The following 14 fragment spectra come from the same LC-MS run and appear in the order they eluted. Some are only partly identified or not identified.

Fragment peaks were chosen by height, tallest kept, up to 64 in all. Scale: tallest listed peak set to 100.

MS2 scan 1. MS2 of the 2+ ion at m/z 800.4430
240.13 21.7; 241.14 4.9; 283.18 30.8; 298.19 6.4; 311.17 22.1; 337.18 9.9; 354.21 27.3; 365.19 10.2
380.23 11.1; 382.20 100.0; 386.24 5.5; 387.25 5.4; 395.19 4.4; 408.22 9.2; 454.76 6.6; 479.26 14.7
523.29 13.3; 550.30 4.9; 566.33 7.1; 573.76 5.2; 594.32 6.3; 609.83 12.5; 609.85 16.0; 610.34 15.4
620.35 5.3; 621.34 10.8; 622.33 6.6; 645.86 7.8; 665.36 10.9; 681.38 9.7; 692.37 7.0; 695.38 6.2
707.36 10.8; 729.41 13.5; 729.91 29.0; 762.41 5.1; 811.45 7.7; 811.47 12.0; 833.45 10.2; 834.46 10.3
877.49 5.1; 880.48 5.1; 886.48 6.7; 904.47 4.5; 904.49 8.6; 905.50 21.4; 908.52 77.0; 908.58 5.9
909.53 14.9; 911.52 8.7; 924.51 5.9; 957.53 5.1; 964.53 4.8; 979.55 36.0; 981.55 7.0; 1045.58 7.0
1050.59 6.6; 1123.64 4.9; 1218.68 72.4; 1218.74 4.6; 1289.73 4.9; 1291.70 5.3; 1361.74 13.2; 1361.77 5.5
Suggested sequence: AAPAAPAAAPPAEKAPAK 0.99
Fragment matches: y4 (386.24); y8 (811.47); y9 (908.52); y9^2 (454.76); y10 (979.55); y11 (1050.59); y13 (1218.68); y13^2 (609.85); y14 (1289.73); y16^2 (729.41); b3 (240.13); b4 (311.17); b5 (382.20); b6 (479.26); b7 (550.30); b8 (621.34); b9 (692.37); b11 (886.48); b12 (957.53); a4 (283.18); PPAE internal (395.19); PAAPA internal (408.22); PPAEK internal (523.29); PPAEKA internal (594.32)

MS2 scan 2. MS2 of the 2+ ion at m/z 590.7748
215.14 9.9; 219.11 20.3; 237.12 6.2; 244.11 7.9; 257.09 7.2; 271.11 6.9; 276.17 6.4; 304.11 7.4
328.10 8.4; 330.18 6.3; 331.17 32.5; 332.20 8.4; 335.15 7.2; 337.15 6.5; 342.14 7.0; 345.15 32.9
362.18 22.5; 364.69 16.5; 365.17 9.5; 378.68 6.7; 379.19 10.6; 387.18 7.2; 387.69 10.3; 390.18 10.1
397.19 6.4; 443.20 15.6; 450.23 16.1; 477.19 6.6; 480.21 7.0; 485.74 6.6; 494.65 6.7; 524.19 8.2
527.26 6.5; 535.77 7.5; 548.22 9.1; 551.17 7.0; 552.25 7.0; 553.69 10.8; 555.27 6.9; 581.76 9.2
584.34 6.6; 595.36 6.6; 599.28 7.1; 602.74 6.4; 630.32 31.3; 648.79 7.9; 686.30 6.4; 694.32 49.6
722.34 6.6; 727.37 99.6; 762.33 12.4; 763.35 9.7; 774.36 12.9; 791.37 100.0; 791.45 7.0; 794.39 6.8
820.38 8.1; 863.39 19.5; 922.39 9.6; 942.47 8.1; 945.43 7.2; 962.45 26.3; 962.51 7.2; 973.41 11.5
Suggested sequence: FAGNPPM[+15.9949]TW[+15.9949]K 0.35 / FAGNPP[+15.9949]MTW[+15.9949]K 0.05
These differ only in where the modification sits.
Fragment matches for the first candidate: y3 (450.23); y5 (694.32); y6 (791.37); b2 (219.11); b4 (390.18); y2-H2O (331.17); y5-CH4SO (630.32); y6-CH4SO (727.37); y6-H2O^2 (387.18); a4 (362.18); PPM[+15.9949]T internal (443.20)

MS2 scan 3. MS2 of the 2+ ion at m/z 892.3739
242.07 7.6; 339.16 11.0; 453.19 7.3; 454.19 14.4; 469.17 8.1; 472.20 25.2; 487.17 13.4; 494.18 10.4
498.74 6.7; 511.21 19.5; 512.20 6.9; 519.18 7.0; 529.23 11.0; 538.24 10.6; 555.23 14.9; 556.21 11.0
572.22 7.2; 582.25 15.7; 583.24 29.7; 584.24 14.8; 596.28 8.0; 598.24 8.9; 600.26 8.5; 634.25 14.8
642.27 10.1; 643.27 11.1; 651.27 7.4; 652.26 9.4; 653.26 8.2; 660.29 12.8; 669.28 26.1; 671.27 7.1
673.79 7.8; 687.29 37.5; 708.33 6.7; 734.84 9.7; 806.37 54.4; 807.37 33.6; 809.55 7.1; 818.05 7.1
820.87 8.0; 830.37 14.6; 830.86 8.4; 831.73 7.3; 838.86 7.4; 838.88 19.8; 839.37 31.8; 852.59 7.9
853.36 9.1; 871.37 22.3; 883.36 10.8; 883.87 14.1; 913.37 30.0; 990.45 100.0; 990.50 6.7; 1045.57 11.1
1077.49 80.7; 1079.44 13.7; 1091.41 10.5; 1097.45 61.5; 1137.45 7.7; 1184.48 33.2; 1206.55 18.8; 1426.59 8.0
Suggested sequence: EDLNGASPSP[+15.9949]GGC[+57.0215]YDTK 0.35
Fragment matches: y8 (913.37); y10 (1097.45); y11 (1184.48); y14 (1426.59); b4 (472.20); b5 (529.23); b6 (600.26); b7 (687.29); b9 (871.37); y10-H2O (1079.44); y11-NH3^2 (584.24); b4-H2O (454.19); b5-H2O (511.21); b5-NH3 (512.20); b6-H2O (582.25); b7-H2O (669.28); precursor-H2O^2 (883.36); precursor-H2O^2 M+1 (883.87)

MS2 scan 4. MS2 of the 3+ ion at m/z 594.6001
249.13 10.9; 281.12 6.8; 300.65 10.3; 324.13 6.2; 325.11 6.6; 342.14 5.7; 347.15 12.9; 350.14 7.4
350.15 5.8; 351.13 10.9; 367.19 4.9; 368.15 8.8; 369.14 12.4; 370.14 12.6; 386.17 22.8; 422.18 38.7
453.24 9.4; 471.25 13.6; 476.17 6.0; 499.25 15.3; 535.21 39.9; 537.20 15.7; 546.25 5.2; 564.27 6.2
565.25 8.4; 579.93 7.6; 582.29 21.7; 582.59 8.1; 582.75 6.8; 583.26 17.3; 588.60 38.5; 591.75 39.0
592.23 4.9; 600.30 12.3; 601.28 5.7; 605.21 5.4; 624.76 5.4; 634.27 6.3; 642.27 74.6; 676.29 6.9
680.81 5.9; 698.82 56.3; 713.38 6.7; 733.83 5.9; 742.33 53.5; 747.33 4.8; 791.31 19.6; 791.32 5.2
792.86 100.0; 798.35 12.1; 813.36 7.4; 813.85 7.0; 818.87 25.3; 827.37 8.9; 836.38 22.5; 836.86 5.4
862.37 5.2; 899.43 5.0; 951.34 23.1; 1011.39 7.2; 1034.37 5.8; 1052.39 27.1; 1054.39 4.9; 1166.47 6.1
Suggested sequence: QS[-18.0106]TSLTLTC[+57.0215]DRDC[+57.0215]SR 0.80
Fragment matches: y3 (422.18); y4 (537.20); y5^2 (347.15); y8^2 (535.21); y9^2 (591.75); y10^2 (642.27); y11^2 (698.82); y12^2 (742.33); y13^2 (792.86); y14^2 (827.37); b4 (386.17); b5 (499.25); b6 (600.30); b7 (713.38); b12^2 (680.81); y5-NH3 (676.29); y6-NH3 (791.31); y7-NH3 (951.34); y7-NH3^2 (476.17); y8-NH3 (1052.39); y9-H2O^2 (582.75); y12-NH3^2 (733.83); y14-NH3^2 (818.87); b3-H2O (281.12); b4-H2O (368.15); b4-NH3 (369.14); b6-H2O (582.29); b6-NH3 (583.26); a5 (471.25); precursor-H2O^3 (588.60)

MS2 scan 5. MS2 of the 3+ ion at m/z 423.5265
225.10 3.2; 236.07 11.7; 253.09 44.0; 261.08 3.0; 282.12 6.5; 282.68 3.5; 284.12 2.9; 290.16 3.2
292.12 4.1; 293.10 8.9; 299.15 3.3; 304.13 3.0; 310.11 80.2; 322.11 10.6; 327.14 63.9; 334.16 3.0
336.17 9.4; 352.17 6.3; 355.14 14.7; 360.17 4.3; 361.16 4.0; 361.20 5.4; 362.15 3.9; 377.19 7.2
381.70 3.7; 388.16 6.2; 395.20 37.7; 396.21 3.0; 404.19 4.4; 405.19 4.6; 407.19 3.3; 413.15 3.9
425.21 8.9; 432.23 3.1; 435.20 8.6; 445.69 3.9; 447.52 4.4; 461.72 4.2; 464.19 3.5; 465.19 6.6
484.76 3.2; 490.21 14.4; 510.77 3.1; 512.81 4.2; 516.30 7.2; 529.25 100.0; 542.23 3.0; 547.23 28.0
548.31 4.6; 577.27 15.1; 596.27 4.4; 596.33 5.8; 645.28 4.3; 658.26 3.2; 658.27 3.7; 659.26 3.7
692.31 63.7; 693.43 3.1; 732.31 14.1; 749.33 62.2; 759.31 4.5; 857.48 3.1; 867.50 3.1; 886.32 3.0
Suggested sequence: DHGLPGYN[-17.0265]AWR 0.75
Fragment matches: y2 (361.20); y3 (432.23); y4 (529.25); y5 (692.31); y6 (749.33); b2 (253.09); b3 (310.11); b6 (577.27); y6-NH3 (732.31); b4-H2O (405.19); b9-H2O^2 (445.69); a2 (225.10); a3 (282.12); YN[-17.0265] internal (261.08); N[-17.0265]AW internal (355.14)

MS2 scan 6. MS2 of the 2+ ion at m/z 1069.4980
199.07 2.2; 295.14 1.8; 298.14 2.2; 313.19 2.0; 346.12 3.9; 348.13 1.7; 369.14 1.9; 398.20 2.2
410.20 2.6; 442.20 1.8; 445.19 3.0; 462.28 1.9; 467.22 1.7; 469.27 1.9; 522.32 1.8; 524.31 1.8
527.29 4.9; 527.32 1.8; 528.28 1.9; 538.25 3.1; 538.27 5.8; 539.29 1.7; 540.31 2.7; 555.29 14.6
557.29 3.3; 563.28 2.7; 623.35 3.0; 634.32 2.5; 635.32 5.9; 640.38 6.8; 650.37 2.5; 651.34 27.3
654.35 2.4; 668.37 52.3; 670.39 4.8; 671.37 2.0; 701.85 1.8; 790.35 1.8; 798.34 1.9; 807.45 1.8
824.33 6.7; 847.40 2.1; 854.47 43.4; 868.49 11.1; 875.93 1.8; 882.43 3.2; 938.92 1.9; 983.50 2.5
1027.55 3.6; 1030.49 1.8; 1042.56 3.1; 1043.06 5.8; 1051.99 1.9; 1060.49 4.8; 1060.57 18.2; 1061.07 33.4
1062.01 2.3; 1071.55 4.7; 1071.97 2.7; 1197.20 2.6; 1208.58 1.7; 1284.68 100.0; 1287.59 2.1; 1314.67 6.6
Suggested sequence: DTEVYESPYADPEEIRPK 0.35
Fragment matches: y7 (868.49); y8 (983.50); y11 (1314.67); y14^2 (847.40); b3 (346.12); b4 (445.19); b7 (824.33); b16-H2O^2 (938.92); precursor-H2O^2 (1060.49)

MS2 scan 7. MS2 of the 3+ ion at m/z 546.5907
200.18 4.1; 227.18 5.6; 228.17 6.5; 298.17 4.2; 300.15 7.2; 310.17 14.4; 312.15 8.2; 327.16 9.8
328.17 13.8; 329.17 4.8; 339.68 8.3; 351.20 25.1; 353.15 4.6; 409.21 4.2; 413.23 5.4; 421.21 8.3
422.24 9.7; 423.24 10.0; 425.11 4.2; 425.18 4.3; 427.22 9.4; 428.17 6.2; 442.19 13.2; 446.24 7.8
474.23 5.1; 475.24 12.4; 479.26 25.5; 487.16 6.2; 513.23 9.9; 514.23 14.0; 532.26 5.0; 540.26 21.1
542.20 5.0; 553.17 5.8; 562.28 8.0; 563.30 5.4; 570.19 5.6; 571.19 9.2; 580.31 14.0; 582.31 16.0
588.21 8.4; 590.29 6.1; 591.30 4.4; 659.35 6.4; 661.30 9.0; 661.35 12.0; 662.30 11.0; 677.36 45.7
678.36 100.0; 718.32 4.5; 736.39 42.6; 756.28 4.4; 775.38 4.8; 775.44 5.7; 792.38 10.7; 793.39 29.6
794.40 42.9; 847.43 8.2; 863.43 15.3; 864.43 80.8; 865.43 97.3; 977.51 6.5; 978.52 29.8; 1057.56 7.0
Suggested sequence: C[+57.0215]PDNTWKPVTEYK 0.90
Fragment matches: y2 (310.17); y4 (540.26); y6 (736.39); b4 (487.16); b5 (588.21); y3-H2O (421.21); b5-H2O (570.19); b5-NH3 (571.19); b6-H2O (756.28)

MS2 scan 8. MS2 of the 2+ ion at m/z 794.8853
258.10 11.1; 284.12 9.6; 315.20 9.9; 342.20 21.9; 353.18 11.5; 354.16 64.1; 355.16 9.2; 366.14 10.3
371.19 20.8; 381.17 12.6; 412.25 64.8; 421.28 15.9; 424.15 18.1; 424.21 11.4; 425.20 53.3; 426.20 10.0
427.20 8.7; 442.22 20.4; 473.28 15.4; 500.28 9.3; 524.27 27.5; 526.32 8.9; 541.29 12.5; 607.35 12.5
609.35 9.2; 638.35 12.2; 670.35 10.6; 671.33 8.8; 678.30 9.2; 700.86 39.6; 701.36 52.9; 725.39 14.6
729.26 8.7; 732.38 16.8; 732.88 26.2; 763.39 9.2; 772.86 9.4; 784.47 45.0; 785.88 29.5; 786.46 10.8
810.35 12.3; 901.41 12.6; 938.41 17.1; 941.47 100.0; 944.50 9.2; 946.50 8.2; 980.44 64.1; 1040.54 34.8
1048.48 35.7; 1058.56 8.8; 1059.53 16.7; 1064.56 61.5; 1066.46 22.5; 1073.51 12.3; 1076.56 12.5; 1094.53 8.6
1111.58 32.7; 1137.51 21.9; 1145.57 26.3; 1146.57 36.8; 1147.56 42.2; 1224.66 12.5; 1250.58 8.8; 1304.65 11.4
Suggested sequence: QELAVFC[+57.0215]SP[+15.9949]EPPAK 0.30
Fragment matches: y3 (315.20); y4 (412.25); y8 (901.41); y10 (1147.56); b2 (258.10); b3 (371.19); b4 (442.22); b5 (541.29); b9 (1048.48); b3-H2O (353.18); b3-NH3 (354.16); b4-H2O (424.21); b4-NH3 (425.20); b5-NH3 (524.27); b6-H2O (670.35); b6-NH3 (671.33); precursor-H2O^2 (785.88)

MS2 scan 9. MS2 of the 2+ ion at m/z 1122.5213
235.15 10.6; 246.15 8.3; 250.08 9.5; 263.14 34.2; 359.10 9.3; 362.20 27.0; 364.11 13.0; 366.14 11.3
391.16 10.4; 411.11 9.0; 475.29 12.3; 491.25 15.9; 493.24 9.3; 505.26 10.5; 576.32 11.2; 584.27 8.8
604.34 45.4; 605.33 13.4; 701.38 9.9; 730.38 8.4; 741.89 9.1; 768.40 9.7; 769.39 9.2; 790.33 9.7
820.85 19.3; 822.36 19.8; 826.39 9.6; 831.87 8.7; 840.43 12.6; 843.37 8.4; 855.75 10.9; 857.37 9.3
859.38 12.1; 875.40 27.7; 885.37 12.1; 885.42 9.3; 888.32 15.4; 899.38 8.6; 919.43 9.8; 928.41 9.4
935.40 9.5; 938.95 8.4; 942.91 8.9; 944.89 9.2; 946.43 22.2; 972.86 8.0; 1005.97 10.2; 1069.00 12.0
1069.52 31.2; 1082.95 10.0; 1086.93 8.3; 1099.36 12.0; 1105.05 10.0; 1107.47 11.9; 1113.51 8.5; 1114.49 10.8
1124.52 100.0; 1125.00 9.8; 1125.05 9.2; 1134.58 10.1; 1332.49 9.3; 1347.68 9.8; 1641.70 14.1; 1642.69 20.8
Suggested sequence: VYVIEPSSM[+15.9949]EFAP[+15.9949]C[+57.0215]QVEAR 0.85
Fragment matches: y2 (246.15); y7 (875.40); y8 (946.43); y14^2 (820.85); y15^2 (885.37); b2 (263.14); b3 (362.20); b4 (475.29); b5 (604.34); b6 (701.38); b14 (1642.69); y8-H2O (928.41); a2 (235.15); precursor-H2O^2 (1113.51); SM[+15.9949]E internal (364.11); YVIE internal (505.26)

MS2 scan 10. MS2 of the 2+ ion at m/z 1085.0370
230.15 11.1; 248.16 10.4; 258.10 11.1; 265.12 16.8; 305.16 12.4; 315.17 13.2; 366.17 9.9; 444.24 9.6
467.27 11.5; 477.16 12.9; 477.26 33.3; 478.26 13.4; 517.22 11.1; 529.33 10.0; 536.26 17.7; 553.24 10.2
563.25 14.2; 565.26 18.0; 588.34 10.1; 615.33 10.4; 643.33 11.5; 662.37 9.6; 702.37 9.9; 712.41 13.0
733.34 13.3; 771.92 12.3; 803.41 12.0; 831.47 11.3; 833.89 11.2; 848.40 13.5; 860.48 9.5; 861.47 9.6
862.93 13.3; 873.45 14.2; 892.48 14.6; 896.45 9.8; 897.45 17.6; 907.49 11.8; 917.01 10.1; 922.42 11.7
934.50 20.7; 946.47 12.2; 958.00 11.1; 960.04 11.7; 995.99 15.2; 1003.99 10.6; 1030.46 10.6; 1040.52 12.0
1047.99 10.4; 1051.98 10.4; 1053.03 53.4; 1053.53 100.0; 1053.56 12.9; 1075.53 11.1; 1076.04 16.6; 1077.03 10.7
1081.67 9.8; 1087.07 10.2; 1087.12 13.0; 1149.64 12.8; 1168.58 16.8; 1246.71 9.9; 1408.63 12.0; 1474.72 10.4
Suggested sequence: C[+39.9949]LAVHPDM[+15.9949]VTIATGQVAGTTK 0.25
Fragment matches: y2 (248.16); y5 (477.26); y13 (1246.71); y16^2 (803.41); b13 (1408.63); b14^2 (733.34); y2-H2O (230.15); y13-NH3^2 (615.33); y17-H2O^2 (862.93); b10-H2O^2 (553.24); precursor-CH4SO^2 (1053.03); precursor-H2O^2 (1076.04); precursor-CH4SO^2 M+1 (1053.53)

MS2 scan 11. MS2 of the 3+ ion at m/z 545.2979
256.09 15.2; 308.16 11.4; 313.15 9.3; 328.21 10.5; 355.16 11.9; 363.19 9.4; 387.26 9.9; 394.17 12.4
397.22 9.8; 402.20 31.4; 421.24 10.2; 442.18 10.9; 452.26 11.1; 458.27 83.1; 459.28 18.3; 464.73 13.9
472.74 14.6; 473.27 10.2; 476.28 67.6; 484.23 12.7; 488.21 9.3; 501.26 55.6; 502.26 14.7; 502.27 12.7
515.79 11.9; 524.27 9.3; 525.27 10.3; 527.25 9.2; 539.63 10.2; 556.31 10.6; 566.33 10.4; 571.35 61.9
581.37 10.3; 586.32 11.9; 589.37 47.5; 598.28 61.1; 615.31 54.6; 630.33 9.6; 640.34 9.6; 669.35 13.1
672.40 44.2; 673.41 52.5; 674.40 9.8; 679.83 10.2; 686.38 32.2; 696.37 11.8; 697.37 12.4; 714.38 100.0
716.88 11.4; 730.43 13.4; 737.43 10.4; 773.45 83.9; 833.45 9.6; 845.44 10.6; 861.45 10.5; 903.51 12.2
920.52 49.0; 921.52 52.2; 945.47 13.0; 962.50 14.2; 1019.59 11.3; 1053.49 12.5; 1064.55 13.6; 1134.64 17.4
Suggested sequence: not identified

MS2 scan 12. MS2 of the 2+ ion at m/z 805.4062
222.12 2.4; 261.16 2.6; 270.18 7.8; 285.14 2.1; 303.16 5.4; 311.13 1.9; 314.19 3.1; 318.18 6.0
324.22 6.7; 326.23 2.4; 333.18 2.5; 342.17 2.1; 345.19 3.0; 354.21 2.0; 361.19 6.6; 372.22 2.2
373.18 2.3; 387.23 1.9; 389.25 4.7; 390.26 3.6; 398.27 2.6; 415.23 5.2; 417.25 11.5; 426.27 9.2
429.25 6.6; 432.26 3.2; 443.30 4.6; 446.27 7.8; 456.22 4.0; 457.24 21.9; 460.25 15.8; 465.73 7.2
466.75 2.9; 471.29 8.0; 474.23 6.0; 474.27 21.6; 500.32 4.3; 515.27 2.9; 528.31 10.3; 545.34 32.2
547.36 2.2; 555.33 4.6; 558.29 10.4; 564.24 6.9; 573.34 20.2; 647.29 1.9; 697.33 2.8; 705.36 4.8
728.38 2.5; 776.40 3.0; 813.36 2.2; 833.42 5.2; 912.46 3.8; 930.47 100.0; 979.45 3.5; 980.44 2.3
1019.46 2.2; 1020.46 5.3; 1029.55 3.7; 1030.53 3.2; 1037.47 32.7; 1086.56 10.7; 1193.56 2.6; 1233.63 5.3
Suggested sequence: GVLFGVPGAFTP[+15.9949]GC[+57.0215]SK 0.30
Fragment matches: y5 (564.24); y10 (1037.47); y12 (1193.56); b3 (270.18); b4 (417.25); b5 (474.27); b6 (573.34); y6-H2O (647.29); y10-H2O (1019.46); b6-H2O (555.33); a5 (446.27); a6 (545.34); PGAFT internal (474.23)

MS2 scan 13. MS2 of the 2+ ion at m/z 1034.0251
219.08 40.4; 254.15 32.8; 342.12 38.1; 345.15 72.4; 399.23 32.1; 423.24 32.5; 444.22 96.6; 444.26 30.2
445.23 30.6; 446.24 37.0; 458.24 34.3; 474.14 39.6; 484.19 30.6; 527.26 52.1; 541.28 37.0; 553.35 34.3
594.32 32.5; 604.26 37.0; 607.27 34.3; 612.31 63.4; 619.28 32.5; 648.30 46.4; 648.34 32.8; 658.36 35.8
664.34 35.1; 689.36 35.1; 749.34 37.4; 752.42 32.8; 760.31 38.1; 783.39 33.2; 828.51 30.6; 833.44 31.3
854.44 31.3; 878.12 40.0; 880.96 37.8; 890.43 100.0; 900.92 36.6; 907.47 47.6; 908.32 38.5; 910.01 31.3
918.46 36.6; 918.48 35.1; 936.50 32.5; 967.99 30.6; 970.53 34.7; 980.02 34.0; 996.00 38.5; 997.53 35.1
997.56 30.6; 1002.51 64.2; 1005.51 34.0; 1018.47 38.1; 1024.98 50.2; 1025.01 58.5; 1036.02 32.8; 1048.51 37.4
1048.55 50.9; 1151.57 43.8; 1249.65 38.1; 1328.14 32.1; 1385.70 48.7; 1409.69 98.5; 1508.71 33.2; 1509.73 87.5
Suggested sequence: LC[+57.0215]AVLTC[+57.0215]VFLC[+57.0215]GAAANGIR at M+1 0.35
Fragment matches: y10 (1002.51); y14 (1509.73); b3 (345.15); b4 (444.22); b6 (658.36); y18-H2O^2 (967.99); precursor-NH3^2 (1025.01)

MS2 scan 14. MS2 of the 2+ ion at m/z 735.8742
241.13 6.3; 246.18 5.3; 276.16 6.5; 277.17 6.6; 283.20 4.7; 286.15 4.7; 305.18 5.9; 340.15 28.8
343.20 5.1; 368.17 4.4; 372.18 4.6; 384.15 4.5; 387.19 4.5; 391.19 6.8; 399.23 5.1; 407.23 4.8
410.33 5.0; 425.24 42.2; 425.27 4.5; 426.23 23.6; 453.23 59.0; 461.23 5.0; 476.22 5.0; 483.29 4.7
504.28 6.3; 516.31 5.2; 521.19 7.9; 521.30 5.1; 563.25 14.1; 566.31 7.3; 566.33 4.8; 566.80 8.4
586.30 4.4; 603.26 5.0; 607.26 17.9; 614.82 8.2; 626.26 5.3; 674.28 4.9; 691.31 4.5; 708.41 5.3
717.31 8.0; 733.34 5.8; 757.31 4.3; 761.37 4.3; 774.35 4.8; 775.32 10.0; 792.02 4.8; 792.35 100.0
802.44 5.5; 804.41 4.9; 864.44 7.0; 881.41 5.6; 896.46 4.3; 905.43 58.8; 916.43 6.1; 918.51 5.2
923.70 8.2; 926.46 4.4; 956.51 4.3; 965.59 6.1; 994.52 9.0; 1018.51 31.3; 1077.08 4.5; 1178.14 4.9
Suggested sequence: [-18.0106]-EIDLLLGQTDDTR 0.75
Fragment matches: y2 (276.16); y3 (391.19); y5 (607.26); y6^2 (368.17); y7 (792.35); y8 (905.43); y9 (1018.51); b3 (340.15); b4 (453.23); b5 (566.31); y6-H2O (717.31); y7-H2O (774.35); y7-NH3 (775.32); y11-H2O^2 (614.82); a4 (425.24)

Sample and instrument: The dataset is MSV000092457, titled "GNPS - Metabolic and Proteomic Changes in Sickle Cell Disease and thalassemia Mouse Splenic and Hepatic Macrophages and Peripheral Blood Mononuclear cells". Taxonomy: Mus musculus. Experimental condition: material: spleen macrophages; health: beta-thalassemia; genotype: Hbbth3/+ (heterozygous beta1/beta2 globin deletion). Cleavage enzyme: trypsin. The mass spectrometer was timsTOF Pro 2.